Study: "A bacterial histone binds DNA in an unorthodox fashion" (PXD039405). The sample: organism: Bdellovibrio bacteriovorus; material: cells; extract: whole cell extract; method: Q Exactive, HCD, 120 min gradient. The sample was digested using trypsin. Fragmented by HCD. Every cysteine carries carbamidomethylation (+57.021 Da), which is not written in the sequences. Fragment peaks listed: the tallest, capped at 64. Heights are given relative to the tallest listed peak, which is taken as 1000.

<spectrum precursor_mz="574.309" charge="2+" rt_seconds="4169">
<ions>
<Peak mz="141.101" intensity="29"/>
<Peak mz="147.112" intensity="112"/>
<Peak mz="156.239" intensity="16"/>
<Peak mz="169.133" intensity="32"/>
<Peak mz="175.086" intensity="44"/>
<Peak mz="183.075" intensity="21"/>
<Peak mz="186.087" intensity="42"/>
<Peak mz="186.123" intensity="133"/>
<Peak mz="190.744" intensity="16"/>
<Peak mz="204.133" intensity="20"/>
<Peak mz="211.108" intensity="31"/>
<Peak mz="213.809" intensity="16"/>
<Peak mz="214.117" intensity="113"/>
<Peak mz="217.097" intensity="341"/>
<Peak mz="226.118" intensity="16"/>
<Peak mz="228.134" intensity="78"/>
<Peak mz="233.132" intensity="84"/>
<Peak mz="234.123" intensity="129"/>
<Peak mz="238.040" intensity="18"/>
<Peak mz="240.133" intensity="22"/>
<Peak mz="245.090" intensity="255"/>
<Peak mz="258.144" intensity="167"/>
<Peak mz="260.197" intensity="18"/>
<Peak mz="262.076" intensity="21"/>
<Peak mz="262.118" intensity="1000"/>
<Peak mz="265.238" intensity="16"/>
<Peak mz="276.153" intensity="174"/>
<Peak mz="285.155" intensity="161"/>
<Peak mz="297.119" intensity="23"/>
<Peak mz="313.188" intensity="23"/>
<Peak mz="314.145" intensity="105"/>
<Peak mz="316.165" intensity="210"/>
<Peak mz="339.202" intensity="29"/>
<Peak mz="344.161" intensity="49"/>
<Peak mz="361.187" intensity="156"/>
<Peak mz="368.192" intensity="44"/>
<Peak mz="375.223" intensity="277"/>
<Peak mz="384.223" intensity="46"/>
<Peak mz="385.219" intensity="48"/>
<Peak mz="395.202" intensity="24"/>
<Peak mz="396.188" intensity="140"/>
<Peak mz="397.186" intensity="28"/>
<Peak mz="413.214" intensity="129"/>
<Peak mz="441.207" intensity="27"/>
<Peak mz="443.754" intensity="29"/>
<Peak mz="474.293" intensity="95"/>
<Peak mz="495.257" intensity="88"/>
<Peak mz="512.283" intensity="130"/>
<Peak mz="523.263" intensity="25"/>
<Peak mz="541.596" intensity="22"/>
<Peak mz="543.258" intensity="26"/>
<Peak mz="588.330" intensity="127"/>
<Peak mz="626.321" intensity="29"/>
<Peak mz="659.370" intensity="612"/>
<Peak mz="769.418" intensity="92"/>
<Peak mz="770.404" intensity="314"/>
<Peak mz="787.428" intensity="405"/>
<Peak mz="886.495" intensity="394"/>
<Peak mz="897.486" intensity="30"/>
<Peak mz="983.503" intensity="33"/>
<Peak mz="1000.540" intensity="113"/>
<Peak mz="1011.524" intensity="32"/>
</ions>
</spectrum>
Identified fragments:
147.11	y1 +K
276.15	y2 +E
375.22	y3 +V
474.29	y4 +V
588.33	y5 +N
659.37	y6 +A
787.43	y7 +Q
886.50	y8 +V
443.75	y8 2+
1000.54	y9 +N
262.12	b2 +FN
361.19	b3 +V
258.14	y2-H2O
769.42	y7-H2O
770.40	y7-NH3
245.09	b2-NH3
344.16	b3-NH3
543.26	b5-NH3
983.50	b9-H2O
234.12	a2
186.09	int. AN
186.12	int. NV-CO
214.12	int. NV
228.13	int. VQ
285.16	int. ANV
313.19	int. NVV
314.15	int. QAN
384.22	int. ANVV
413.21	int. NVQA
Interpretation: FNVQANVVEK (confidence 99%)
Monoisotopic mass: 1146.6033 Da
Share of listed intensity explained: 76%
Cleavages seen: 9 of 9
Order not shown by the fragments: none